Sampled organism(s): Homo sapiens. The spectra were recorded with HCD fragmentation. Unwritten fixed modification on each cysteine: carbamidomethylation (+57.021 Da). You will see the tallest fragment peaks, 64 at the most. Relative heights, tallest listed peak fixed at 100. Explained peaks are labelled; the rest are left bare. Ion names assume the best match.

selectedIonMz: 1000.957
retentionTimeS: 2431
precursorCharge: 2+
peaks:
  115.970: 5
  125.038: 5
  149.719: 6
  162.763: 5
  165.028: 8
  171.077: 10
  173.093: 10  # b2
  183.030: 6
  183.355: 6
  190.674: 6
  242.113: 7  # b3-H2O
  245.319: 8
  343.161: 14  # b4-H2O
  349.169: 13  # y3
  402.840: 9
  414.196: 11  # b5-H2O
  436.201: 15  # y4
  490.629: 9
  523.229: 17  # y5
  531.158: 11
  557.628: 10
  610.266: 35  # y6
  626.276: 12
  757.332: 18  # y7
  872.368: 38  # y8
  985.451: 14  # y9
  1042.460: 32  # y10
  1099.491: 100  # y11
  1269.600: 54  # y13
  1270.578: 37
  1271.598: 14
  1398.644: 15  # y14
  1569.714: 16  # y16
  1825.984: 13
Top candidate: ATSTAGNEGLGGIDFSSSSDK (very strong)
Monoisotopic mass: 1999.8971 Da | Source protein: Nucleoporin p58/p45 (NUP58, Q9BVL2) | Protein positions: 207-227 | Precursor neutral mass: 1999.899 Da